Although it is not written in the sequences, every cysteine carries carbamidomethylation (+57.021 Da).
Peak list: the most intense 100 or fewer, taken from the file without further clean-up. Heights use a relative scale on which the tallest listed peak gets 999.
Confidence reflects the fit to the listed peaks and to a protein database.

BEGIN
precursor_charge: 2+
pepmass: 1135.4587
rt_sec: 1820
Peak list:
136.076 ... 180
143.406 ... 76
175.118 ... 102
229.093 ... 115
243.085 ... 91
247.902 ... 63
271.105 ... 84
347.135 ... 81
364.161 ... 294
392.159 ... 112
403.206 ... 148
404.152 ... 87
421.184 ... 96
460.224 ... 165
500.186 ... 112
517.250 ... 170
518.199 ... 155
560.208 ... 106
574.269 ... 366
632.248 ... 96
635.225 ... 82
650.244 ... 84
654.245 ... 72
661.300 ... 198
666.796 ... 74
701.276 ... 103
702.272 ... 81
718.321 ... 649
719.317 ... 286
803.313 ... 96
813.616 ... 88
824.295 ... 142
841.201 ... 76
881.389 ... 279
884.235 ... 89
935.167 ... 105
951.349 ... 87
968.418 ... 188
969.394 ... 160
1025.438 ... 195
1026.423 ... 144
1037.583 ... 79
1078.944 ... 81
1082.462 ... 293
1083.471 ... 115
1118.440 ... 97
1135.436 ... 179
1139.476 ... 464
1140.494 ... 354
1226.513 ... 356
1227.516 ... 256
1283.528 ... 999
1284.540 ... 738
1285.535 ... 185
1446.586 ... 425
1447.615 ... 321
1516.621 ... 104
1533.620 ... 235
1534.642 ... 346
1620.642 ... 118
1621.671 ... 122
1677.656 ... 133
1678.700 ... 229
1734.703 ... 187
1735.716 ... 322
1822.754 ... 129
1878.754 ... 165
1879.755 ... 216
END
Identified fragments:
m/z 1283.528: y17
m/z 1284.540: y17 M+1
m/z 718.321: y10
m/z 1139.476: y15
m/z 1446.586: y18
m/z 574.269: y8
m/z 1226.513: y16
m/z 1735.716: y22 M+1
m/z 364.161: a5
m/z 1082.462: y14
m/z 881.389: y11
m/z 1227.516: y16 M+1
m/z 1533.620: y19
m/z 1879.755: y24 M+1
m/z 661.300: y9
m/z 1025.438: y13
m/z 968.418: y12
m/z 1734.703: y22
m/z 1285.535: y17 M+2
m/z 136.076: immonium Y
m/z 517.250: y7
m/z 460.224: y6
m/z 1878.754: y24
m/z 518.199: b7-H2O
m/z 403.206: y5
m/z 1677.656: y21
m/z 1620.642: y20
m/z 1083.471: y14 M+1
m/z 229.093: b4
m/z 392.159: b5
m/z 1516.621: y19-NH3
m/z 175.118: y1
m/z 632.248: b9-H2O
m/z 650.244: b9
Sequences that fit:
1. GGGGYGSGGSSYGSGGGSYGSGGGGGGGR (prob. 99%)
Elemental formula: C89H128N32O39
Cleavages seen: 21 of 28
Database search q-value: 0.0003
From protein: Keratin, type II cytoskeletal 1 (KRT1, P04264)
Residues: 521-549
Measured neutral mass: 2268.903 Da
Order taken from the database: G6-S7

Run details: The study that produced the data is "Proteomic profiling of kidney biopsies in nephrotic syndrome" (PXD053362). The sample was obtained from Homo sapiens. Recorded for this sample: material: laser-microdissected kidney biopsy tissue (FFPE); clinical group: idiopathic nephrotic syndrome. Protease: trypsin. MS instrument: Orbitrap Exploris 480 | fragmentation: HCD.